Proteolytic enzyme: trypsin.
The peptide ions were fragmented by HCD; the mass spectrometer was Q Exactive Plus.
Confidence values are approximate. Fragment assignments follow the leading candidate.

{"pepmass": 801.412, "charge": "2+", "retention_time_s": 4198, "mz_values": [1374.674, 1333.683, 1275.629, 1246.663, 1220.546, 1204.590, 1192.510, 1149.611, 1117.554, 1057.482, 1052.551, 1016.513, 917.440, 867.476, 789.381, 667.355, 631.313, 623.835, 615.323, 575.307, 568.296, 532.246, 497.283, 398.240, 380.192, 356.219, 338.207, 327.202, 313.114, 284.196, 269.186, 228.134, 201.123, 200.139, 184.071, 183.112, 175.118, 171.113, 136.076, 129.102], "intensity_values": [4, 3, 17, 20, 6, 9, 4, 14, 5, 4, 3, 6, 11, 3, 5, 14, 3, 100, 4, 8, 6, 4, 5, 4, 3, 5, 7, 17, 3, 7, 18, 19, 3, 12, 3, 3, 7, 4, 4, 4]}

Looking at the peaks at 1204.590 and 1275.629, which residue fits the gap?
With a residue mass of 71.037, alanine (A) matches the gap of 71.039.

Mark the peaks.
175.12 -> y1, 200.14 -> a2, 228.13 -> b2, 284.20 -> int. LVA, 327.20 -> b3, 398.24 -> b4, 532.25 -> y4, 631.31 -> y5, 789.38 -> y7, 917.44 -> y8, 1016.51 -> y9, 1117.55 -> y10, 1204.59 -> y11, 1275.63 -> y12

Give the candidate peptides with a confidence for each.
{"NLVASTVQSAVQNDR": "99%"}

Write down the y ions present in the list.
y1, y4, y5, y7, y8, y9, y10, y11 and y12.

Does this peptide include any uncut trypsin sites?
No site was missed.

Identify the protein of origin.
peroxidase (AXG93_2587s1540, A0A176WQQ5), residues 186 to 200 (other genes whose proteins hold it: 3).